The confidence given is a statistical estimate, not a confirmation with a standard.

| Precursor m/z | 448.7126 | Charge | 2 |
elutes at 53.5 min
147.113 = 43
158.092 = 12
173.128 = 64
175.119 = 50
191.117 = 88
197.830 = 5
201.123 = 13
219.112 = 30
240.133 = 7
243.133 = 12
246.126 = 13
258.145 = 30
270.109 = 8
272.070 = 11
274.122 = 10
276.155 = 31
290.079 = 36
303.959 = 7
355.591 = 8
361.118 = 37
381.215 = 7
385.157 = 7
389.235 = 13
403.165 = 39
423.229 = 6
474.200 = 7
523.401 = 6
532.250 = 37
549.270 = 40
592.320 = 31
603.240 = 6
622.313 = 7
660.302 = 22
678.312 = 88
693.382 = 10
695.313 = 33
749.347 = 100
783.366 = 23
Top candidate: FAEC(cam)LEK (confidence 99%)
Modifications: carbamidomethylation on C4 | Mass error: -0.3 ppm | Backbone bonds with an ion: 6 of 6 | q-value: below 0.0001 | Protein's organism: Homo sapiens | Measured neutral mass: 895.411 Da | Stretches of unproven order: none
Explained peaks: 147.113 -> y1, 191.117 -> a2, 219.112 -> b2, 243.133 -> int LE, 246.126 -> int C(cam)L-CO, 258.145 -> y2-H2O, 272.070 -> int EC(cam)-H2O, 274.122 -> int C(cam)L, 276.155 -> y2, 290.079 -> int EC(cam), 361.118 -> int AEC(cam), 385.157 -> int EC(cam)L-H2O, 389.235 -> y3, 403.165 -> int EC(cam)L, 474.200 -> int AEC(cam)L, 549.270 -> y4, 660.302 -> y5-H2O, 678.312 -> y5, 749.347 -> y6

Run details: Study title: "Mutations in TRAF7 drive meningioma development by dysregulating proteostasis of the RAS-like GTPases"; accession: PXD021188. The biological source of the sample is Homo sapiens. Conditions of this sample: material: primary meningeal cells; extract: tryptic digest, total proteome. The protein sample was treated with trypsin for digestion. The data come from Q Exactive HF.